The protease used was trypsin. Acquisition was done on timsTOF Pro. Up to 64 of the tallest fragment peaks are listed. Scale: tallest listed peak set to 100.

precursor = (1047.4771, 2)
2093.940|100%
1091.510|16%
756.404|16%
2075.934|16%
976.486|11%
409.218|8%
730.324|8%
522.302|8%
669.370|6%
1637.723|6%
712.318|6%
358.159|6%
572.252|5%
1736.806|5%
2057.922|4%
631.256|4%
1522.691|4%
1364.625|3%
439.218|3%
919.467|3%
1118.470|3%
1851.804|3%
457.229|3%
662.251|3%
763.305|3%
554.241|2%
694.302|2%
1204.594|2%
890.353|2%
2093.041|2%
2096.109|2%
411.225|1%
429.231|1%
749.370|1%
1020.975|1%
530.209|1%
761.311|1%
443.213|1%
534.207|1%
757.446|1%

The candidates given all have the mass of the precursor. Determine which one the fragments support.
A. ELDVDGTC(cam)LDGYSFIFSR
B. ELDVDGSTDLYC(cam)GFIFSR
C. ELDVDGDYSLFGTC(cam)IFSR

Choice A (ELDVDGTC(cam)LDGYSFIFSR). Matched b and y fragment ions: 18 for A, 10 for B and 9 for C.

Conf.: 99%
Peak annotations: 358.159 (b3+) | 409.218 (y3+) | 429.231 (a4+) | 439.218 (b4-H2O+) | 443.213 (int(LDVD)) | 457.229 (b4+) | 522.302 (y4+) | 554.241 (b5-H2O+) | 572.252 (b5+) | 669.370 (y5+) | 712.318 (b7-H2O+) | 730.324 (b7+) | 756.404 (y6+) | 890.353 (b8+) | 919.467 (y7+) | 976.486 (y8+) | 1091.510 (y9+) | 1118.470 (b10+) | 1204.594 (y10+) | 1364.625 (y11+) | 1522.691 (y13+) | 1637.723 (y14+) | 1851.804 (y16+) | 2093.940 (precursor+)